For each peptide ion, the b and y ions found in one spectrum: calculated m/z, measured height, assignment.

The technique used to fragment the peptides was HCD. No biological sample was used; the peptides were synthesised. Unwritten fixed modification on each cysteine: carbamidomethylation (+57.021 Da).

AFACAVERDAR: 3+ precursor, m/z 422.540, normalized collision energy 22
175.119 <1> = y1
219.113 <10> = b2
246.156 <12> = y2
259.146 <1> = y4(2+)
290.150 <1> = b3
323.667 <1> = y5(2+)
373.201 <1> = y6(2+)
408.720 <4> = y7(2+)
450.181 <1> = b4
488.735 <16> = y8(2+)
524.254 <100> = y9(2+)
597.788 <12> = y10(2+)

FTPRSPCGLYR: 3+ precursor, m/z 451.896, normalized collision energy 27
175.119 <1> = y1
226.137 <1> = y3(2+)
249.123 <6> = b2
254.648 <1> = y4(2+)
338.182 <1> = y2
383.189 <1> = y6(2+)
426.705 <1> = y7(2+)
451.266 <1> = y3
502.277 <1> = b4
504.756 <1> = y8(2+)
508.288 <3> = y4
553.282 <100> = y9(2+)
589.309 <1> = b5
603.806 <6> = y10(2+)
668.318 <1> = y5
765.371 <1> = y6
852.403 <1> = y7

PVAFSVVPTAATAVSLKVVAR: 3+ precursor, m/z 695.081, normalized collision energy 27
175.119 <2> = y1
197.128 <32> = b2
246.156 <1> = y2
268.166 <33> = b3
343.240 <1> = y6(2+)
345.224 <2> = y3
386.756 <2> = y7(2+)
415.234 <13> = b4
444.293 <4> = y4
471.808 <1> = y9(2+)
502.266 <7> = b5
522.332 <2> = y10(2+)
557.851 <2> = y11(2+)
572.388 <4> = y5
593.369 <3> = y12(2+)
601.334 <7> = b6
643.893 <2> = y13(2+)
685.472 <3> = y6
692.420 <100> = y14(2+)
700.403 <11> = b7
741.954 <41> = y15(2+)
772.504 <10> = y7
791.488 <13> = y16(2+)
835.004 <28> = y17(2+)
871.572 <7> = y8
898.503 <1> = b9
908.538 <18> = y18(2+)
942.609 <5> = y9
944.057 <30> = y19(2+)
969.540 <1> = b10
993.591 <3> = y20(2+)
1040.578 <1> = b11
1043.657 <6> = y10
1114.694 <5> = y11
1185.731 <2> = y12
1212.662 <1> = b13
1286.779 <2> = y13
1383.832 <26> = y14
1482.900 <2> = y15

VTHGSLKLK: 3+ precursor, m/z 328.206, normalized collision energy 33
147.113 <100> = y1
201.123 <9> = b2
260.197 <54> = y2
388.292 <21> = y3
391.748 <36> = y7(2+)
395.204 <24> = b4
442.272 <4> = y8(2+)
501.376 <5> = y4
588.408 <5> = y5
645.429 <45> = y6

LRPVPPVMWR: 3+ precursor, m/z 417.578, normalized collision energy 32
175.119 <40> = y1
270.192 <9> = b2
282.187 <30> = b5(2+)
344.684 <10> = y5(2+)
361.198 <10> = y2
367.245 <3> = b3
393.210 <4> = y6(2+)
466.314 <100> = b4
492.239 <34> = y3
591.307 <20> = y4
688.360 <51> = y5

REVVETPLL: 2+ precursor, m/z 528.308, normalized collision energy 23
132.102 <15> = y1
245.186 <3> = y2
286.151 <1> = b2
307.169 <1> = b5(2+)
342.239 <48> = y3
357.693 <9> = b6(2+)
385.219 <1> = b3
406.219 <34> = b7(2+)
443.286 <7> = y4
462.761 <11> = b8(2+)
484.288 <5> = b4
572.329 <1> = y5
613.330 <12> = b5
714.378 <100> = b6
811.431 <3> = b7
924.515 <40> = b8

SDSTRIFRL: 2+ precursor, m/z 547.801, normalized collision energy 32
132.102 <21> = y1
203.066 <12> = b2
288.203 <2> = y2
290.098 <3> = b3
403.256 <2> = y6(2+)
435.271 <7> = y3
446.772 <100> = y7(2+)
482.254 <17> = b8(2+)
547.247 <3> = b5
660.331 <4> = b6
807.400 <6> = b7

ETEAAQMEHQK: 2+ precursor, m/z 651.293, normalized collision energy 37
147.113 <17> = y1
231.098 <46> = b2
275.171 <31> = y2
360.140 <21> = b3
400.690 <4> = y6(2+)
412.230 <100> = y3
431.177 <7> = b4
436.208 <10> = y7(2+)
471.727 <7> = y8(2+)
502.214 <5> = b5
541.273 <38> = y4
586.772 <3> = y10(2+)
630.273 <2> = b6
672.313 <68> = y5
761.313 <2> = b7
800.372 <39> = y6
871.409 <84> = y7
890.356 <3> = b8
942.446 <66> = y8
1027.415 <2> = b9
1071.489 <30> = y9
1172.536 <1> = y10